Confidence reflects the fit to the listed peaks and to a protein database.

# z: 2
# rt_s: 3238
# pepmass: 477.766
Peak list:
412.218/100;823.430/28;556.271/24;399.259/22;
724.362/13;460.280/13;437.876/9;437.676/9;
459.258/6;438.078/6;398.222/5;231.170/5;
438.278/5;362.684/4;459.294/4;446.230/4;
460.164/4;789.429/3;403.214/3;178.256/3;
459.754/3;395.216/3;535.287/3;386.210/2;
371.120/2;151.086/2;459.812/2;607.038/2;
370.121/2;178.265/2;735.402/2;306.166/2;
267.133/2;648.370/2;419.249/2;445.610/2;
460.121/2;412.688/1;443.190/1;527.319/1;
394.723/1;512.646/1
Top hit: QAEVQPAVL, medium, 75% / QLGEAGPAVL, very low, 25%
More than one sequence is compatible with the scan.
Precursor neutral mass: 953.517 Da
Annotated peaks (best match): 231.17: y2 | 399.26: y4 | 527.32: y5 | 556.27: b5 | 724.36: b7 | 823.43: b8

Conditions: Organism of origin: Homo sapiens. Sample conditions: material: brain tumor tissue; clinical group: medulloblastoma; extract: HLA class I immunoprecipitation (W6/32). The peptides went into the measurement without being digested by a protease. The mass spectrometer used was Orbitrap Fusion Lumos, with CID as the fragmentation method.